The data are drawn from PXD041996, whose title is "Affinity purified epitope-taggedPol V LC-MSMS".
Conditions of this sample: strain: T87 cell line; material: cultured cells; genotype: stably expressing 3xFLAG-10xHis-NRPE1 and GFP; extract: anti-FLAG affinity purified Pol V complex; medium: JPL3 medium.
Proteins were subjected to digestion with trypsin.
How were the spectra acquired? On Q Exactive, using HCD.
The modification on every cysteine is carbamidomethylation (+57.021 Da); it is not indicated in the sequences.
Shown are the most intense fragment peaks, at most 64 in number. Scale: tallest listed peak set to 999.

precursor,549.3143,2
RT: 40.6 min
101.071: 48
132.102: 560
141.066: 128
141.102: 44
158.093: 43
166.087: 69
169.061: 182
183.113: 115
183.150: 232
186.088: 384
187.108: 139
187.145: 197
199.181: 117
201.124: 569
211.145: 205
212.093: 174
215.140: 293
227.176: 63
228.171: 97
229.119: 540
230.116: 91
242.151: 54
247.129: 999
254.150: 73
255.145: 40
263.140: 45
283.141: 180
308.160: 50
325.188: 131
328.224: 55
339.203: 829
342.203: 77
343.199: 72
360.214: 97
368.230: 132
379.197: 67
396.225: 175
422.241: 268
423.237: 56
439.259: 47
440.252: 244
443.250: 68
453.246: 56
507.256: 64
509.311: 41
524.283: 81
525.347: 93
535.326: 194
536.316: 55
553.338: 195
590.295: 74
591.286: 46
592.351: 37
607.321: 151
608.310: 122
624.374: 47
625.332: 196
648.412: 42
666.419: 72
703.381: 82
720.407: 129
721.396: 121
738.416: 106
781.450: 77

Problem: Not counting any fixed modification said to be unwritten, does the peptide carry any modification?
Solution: No, none to report.

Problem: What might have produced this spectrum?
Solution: ANPLQTLIDL, almost certain

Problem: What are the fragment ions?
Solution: 132.102 (y1 +L) | 247.129 (y2 +D) | 360.214 (y3 +I) | 186.088 (b2 +AN) | 283.141 (b3 +P) | 396.225 (b4 +L) | 524.283 (b5 +Q) | 625.332 (b6 +T) | 738.416 (b7 +L) | 229.119 (y2-18) | 342.203 (y3-18) | 169.061 (b2-17) | 379.197 (b4-17) | 507.256 (b5-17) | 607.321 (b6-18) | 608.310 (b6-17) | 720.407 (b7-18) | 721.396 (b7-17) | 158.093 (a2) | 255.145 (a3) | 368.230 (a4) | 183.150 (internal PL-28) | 187.145 (internal TL-28) | 199.181 (internal LI-28) | 211.145 (internal PL) | 215.140 (internal TL) | 227.176 (internal LI) | 230.116 (internal QT) | 242.151 (internal LQ) | 325.188 (internal NPL) | 328.224 (internal TLI) | 339.203 (internal PLQ) | 343.199 (internal LQT) | 440.252 (internal PLQT) | 443.250 (internal TLID) | 453.246 (internal NPLQ) | 553.338 (internal PLQTL) | 666.419 (internal PLQTLI) | 101.071 (immonium Q)

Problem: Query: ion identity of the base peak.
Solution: That's y2 at m/z 247.129, in other words the last 2 residues (DL), charge 1+.

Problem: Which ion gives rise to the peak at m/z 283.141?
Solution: The identity of the m/z 283.141 peak is b3: the first 3 residues (ANP), charge 1+.

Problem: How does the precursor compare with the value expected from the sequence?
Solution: Calculation gives m/z 549.3137, hence an error of +1.1 ppm.